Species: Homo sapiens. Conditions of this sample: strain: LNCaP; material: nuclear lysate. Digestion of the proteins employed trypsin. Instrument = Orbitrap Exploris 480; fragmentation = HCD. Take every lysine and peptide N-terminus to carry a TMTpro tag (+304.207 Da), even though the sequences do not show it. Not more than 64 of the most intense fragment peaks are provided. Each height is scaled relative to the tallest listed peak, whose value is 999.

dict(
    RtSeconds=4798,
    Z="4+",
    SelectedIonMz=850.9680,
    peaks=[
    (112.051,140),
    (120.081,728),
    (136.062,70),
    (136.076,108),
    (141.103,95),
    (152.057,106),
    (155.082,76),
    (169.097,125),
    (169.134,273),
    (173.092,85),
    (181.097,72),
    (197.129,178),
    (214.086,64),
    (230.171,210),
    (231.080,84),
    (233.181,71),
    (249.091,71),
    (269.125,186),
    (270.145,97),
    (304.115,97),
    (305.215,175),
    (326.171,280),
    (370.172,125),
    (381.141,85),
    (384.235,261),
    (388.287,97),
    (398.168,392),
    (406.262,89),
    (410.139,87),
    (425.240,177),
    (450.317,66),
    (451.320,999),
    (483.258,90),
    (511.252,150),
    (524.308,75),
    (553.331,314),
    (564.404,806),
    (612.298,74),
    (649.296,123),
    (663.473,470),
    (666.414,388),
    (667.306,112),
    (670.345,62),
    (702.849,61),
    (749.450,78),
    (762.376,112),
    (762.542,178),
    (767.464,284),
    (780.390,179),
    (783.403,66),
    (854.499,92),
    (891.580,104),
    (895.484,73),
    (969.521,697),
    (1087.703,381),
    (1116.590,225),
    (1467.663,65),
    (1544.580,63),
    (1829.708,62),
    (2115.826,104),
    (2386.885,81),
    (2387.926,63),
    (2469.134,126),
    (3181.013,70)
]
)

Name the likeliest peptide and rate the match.
TFITSDFM(ox)TGIPATPGNEIPVEVVLK [high, 99%]

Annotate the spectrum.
{"451.32": "y1", "564.40": "y2", "120.08": "Imm-F", "969.52": "b6", "663.47": "y3", "398.17": "int(PGNE)", "666.41": "b3", "1087.70": "y7", "553.33": "b2", "767.46": "b4", "326.17": "int(PVE)", "169.13": "int(PV-CO)", "1116.59": "b7", "269.13": "int(PGN)", "762.54": "y4", "197.13": "int(PV)", "425.24": "int(PVEV)", "305.22": "intact tag", "511.25": "int(PGNEI)", "169.10": "int(PA)", "370.17": "int(TPGN)", "891.58": "y5", "304.12": "int(TSD)", "270.15": "int(PAT)", "141.10": "int(PA-CO)", "854.50": "b5", "406.26": "b1", "410.14": "int(DFM(ox))", "173.09": "int(AT)", "231.08": "int(M(ox)T-H2O)", "749.45": "b4-H2O", "155.08": "int(PG)", "524.31": "int(PVEVV)", "249.09": "int(M(ox)T)"}